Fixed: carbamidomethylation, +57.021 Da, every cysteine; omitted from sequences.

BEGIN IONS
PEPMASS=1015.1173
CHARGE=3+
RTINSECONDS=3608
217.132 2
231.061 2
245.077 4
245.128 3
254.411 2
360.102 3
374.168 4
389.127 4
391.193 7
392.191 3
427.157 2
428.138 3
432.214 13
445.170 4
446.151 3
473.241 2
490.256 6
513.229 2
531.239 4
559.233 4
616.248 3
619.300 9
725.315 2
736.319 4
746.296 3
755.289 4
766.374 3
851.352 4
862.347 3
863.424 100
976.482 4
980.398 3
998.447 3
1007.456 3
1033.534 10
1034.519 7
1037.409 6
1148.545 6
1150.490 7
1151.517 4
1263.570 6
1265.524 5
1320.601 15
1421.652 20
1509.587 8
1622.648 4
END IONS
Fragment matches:
ion	m/z
int PF-28	217.132
int DD	231.061
int DE	245.077
int PF	245.128
int DDE	360.102
y3-17	374.168
int TGDD	389.127
y3	391.193
b5-18	427.157
b5-17	428.138
y7^2	432.214
b5	445.170
y4-17	473.241
y4	490.256
y5	619.300
b7	736.319
b14-18^2	746.296
b14^2	755.289
y6	766.374
b8	851.352
y7	863.424
b9	980.398
y9	1033.534
b10	1037.409
y10	1148.545
b11	1150.490
y11	1263.570
b12	1265.524
y12	1320.601
y13	1421.652
b14	1509.587
Call: DGGNTKYDEGLDDEITGDDGIPFEVSER
Probability correct: 99%
Molecular formula: C127H191N33O54 | Mass error: +2.8 ppm | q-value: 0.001

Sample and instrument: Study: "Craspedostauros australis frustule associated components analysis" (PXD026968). In terms of species, the sample is from Craspedostauros australis. Recorded for this sample: material: frustule (cell wall) extract. Digestion of the proteins employed trypsin. Mass spectrometer: Q Exactive HF.